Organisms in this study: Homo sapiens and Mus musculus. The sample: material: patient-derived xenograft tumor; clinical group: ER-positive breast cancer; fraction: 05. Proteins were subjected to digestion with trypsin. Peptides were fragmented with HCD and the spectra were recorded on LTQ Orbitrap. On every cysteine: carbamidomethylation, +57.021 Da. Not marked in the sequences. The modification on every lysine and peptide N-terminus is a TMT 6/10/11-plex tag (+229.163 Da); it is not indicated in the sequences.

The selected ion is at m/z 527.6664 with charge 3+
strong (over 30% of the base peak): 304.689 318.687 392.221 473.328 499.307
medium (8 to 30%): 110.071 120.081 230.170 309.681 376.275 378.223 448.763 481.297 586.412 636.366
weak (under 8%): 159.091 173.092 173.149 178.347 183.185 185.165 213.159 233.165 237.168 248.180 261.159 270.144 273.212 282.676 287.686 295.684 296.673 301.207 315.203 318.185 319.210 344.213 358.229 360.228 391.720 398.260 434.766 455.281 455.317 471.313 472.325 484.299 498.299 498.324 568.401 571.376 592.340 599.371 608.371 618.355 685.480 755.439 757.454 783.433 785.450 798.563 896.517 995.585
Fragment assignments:
- y1, 376.275
- y2, 473.328
- y2^2+, 237.168
- y3, 586.412
- y4, 685.480
- y5, 798.563
- b1, 301.207
- b2, 398.260
- b3, 499.307
- b4, 636.366
- b4^2+, 318.687
- b5, 783.433
- b5^2+, 392.221
- b6, 896.517
- b6^2+, 448.763
- b7, 995.585
- b7^2+, 498.299
- y2-18, 455.317
- y3-18, 568.401
- b3-18, 481.297
- b4-18, 618.355
- b4-18^2+, 309.681
- a1, 273.212
- a3, 471.313
- a4, 608.371
- a5, 755.439
- internal-LV-28, 185.165
- internal-LV, 213.159
- internal-FL-28, 233.165
- internal-FL, 261.159
- internal-FLV, 360.228
- imm. H, 110.071
- imm. F, 120.081
- cleaved tag, 230.170
Proposed peptide: APTHFLVIPK
Est. probability: 0.99
Molecular formula: C71[13C]8H127N15[15N]2O16
Calculated mass: 1579.9856 Da
Matched intensity: 81%
Bond coverage: 9 of 9
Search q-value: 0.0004
Cleavage: one end was not made by the enzyme
Residues whose order the peaks leave open: none